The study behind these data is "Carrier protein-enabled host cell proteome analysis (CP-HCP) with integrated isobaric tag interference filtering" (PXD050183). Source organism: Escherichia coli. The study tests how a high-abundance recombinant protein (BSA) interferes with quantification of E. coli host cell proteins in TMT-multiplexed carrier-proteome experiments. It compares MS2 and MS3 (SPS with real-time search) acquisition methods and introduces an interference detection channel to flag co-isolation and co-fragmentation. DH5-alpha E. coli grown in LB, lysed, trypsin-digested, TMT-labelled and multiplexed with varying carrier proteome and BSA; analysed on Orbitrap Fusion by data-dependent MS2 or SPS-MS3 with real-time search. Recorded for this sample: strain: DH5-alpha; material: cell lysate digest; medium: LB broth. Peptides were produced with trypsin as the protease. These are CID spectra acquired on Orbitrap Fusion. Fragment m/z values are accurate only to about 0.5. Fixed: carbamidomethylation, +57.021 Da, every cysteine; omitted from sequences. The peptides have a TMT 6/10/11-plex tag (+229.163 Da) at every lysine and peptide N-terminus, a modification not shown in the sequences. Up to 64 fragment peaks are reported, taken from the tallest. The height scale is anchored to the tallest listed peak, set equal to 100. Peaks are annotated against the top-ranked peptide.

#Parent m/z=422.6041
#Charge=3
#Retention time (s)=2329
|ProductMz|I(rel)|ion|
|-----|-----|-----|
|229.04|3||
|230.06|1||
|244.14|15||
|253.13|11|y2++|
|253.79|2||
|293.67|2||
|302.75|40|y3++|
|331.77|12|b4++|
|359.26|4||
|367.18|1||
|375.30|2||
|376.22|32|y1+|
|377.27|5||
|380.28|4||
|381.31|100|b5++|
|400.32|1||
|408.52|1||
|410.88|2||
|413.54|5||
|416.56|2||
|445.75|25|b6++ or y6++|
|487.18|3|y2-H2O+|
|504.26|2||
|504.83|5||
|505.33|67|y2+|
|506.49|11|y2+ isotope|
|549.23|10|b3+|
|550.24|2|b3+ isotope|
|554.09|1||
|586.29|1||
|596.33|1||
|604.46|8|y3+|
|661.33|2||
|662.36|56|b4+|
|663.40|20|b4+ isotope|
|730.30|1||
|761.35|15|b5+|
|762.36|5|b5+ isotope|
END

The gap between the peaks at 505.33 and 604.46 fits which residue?
Difference 99.13, in line with valine (V) (residue mass 99.07).

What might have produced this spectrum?
FTALVEK (confident)

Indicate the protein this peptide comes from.
Large ribosomal subunit protein bL20 (rplT, P0A7L5), residues 106 to 112.

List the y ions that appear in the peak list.
y1, y2 and y3.

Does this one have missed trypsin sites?
None present.